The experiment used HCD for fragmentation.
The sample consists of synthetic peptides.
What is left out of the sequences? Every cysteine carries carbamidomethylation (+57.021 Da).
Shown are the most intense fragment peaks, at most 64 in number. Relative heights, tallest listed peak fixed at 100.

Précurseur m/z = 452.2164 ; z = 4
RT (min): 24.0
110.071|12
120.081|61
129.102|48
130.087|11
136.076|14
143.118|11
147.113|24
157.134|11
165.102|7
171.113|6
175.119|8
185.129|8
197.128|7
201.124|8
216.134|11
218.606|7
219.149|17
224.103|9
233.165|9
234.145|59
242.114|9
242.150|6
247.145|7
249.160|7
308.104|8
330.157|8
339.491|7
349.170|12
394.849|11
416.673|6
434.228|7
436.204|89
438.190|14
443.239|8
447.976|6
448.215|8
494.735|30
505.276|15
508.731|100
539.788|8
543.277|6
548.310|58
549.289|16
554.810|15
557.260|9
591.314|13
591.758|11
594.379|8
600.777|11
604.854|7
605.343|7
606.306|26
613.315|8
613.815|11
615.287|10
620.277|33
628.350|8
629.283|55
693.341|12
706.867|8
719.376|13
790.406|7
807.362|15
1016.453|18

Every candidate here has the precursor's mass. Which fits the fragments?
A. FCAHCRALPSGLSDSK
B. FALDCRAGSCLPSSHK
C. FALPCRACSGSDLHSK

A; FCAHCRALPSGLSDSK. How many b and y ions match? 17 for A, 1 for B and 2 for C.

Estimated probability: 99%
Fragment ions: y1 = 147.11, y2 = 234.15, y3 = 349.17, y4 = 436.20, y4++ = 218.61, y5 = 549.29, y6 = 606.31, y7 = 693.34, y8 = 790.41, b2 = 308.10, b6++ = 416.67, b8 = 1016.45, b8++ = 508.73, b8+++ = 339.49, b9++ = 557.26, b10++ = 600.78, b11++ = 629.28, y1-H2O = 129.10, y1-NH3 = 130.09, y2-H2O = 216.13, y9-H2O++ = 443.24, b10-H2O++ = 591.76, b11-H2O++ = 620.28, int(GL-CO) = 143.12, int(AL-CO) = 157.13, int(GL) = 171.11, int(AL) = 185.13, int(LS) = 201.12, int(PSG-H2O) = 224.10, int(PSG) = 242.11, H immonium = 110.07, F immonium = 120.08